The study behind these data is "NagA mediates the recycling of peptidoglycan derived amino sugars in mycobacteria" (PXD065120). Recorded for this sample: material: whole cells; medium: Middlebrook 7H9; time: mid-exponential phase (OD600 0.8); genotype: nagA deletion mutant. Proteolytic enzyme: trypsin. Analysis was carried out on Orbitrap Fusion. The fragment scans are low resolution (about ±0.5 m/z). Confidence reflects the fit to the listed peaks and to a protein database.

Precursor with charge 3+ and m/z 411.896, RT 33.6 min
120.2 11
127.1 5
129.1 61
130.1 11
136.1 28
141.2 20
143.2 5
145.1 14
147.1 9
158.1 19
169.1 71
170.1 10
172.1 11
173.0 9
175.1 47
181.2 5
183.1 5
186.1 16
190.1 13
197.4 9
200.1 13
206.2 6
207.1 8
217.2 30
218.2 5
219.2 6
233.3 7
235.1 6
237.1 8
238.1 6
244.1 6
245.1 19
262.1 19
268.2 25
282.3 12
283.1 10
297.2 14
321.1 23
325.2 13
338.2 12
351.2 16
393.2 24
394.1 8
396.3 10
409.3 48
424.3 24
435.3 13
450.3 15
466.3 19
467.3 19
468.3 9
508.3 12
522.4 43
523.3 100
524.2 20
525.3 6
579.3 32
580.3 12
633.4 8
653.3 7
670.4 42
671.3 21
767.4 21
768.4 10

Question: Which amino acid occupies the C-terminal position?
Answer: Arginine (R)

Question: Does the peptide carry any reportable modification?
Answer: None.

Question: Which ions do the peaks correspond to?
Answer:
  523.3 y5
  409.3 y3
  175.1 y1
  670.4 y6
  136.1 Imm-Y
  767.4 y7
  671.3 y6 isotope
  524.2 y5 isotope
  158.1 y1-NH3
  262.1 y5 2+
  467.3 b5
  466.3 y4
  351.2 b4-NH3
  450.3 b5-NH3
  297.2 b3
  200.1 b2
  338.2 y2
  120.2 Imm-F
  172.1 a2
  653.3 y6-NH3
  183.1 b2-NH3

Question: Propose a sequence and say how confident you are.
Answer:
  AKPAVPFGGAYR | 0.99

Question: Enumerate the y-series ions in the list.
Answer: y1, y2, y3, y4, y5, y6 and y7.

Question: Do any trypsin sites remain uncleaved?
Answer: No site was missed.

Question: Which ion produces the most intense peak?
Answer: m/z 523.3 is y5: the last 5 residues (GGAYR), charge 1+.

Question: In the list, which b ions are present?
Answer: b2, b3 and b5.